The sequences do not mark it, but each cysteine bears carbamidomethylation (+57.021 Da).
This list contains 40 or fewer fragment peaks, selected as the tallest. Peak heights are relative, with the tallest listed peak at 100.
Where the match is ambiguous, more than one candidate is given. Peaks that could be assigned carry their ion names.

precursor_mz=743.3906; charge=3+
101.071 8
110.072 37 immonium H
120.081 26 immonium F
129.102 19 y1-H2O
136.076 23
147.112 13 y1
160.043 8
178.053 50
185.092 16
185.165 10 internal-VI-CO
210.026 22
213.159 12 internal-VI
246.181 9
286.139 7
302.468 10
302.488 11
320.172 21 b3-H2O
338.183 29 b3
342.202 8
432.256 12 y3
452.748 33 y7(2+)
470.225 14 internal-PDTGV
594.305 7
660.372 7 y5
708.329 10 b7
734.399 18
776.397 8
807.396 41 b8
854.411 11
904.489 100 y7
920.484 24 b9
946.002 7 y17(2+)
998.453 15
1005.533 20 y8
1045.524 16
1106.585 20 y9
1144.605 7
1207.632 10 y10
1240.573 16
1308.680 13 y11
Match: SIHPDTGVITTTTPFLDREK (99%)
Chemical formula: C98H158N26O33; Share of listed intensity explained: 64%; Protein: Desmocollin-1 (DSC1, Q08554); Residues: 295-314; Taxon: Homo sapiens; Neutral mass: 2227.150 Da; Order not fixed by the main ion series: S1-H3, P4-G7, P14-F15, L16-D17, R18-E19

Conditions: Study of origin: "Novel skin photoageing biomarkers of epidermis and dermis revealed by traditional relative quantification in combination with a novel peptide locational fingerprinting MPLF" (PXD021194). Origin (species): Homo sapiens. Conditions of this sample: material: skin epidermis. Cleaved with trypsin. MS2 spectra: HCD, acquired on Q Exactive.